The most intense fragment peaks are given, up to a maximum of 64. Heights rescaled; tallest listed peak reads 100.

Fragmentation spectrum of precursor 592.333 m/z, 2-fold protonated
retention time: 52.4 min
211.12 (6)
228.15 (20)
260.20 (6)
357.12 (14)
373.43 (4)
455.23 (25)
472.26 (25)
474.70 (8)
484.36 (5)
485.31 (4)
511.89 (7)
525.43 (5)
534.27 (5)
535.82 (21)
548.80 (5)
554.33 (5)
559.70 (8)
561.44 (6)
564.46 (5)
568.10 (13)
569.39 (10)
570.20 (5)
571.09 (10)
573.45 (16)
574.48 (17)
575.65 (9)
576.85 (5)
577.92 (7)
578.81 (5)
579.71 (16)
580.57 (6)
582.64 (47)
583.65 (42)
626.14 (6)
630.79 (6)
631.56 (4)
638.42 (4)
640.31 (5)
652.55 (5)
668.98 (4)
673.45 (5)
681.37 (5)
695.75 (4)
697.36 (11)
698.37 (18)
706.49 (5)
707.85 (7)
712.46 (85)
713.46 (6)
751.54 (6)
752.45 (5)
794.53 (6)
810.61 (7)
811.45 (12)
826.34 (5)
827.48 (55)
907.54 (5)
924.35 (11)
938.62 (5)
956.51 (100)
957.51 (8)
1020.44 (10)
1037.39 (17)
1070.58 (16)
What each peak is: {"y2+ +LK": 260.20, "y3+ +L": 373.43, "y6+ +PEL": 712.46, "y7+ +D": 827.48, "y8+ +E": 956.51, "y9+ +N": 1070.58, "y9++": 535.82, "b2+ +IN": 228.15, "b3+ +E": 357.12, "b4+ +D": 472.26, "b5+ +P": 569.39, "b6+ +E": 698.37, "b7+ +L": 811.45, "b8+ +L": 924.35, "b9+ +L": 1037.39, "y8-H2O+": 938.62, "b2-NH3+": 211.12, "b4-NH3+": 455.23, "b6-NH3+": 681.37, "b8-NH3+": 907.54, "b9-NH3+": 1020.44, "y6+ isotope": 713.46, "y8+ isotope": 957.51}
Plausible peptides:
1. INEDPELLLK (0.99)
Modified residues: none; Molecular formula: C53H90N12O18; Intensity explained: 58%; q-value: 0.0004; Neutral mass: 1182.651 Da

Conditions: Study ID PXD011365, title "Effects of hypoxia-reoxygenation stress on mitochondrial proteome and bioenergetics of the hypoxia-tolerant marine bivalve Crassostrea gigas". The material is from Magallana gigas. Sample conditions: material: gill mitochondria. The protease used was trypsin. Tandem mass spectra were obtained by CID. Fragment m/z values are accurate only to about 0.5.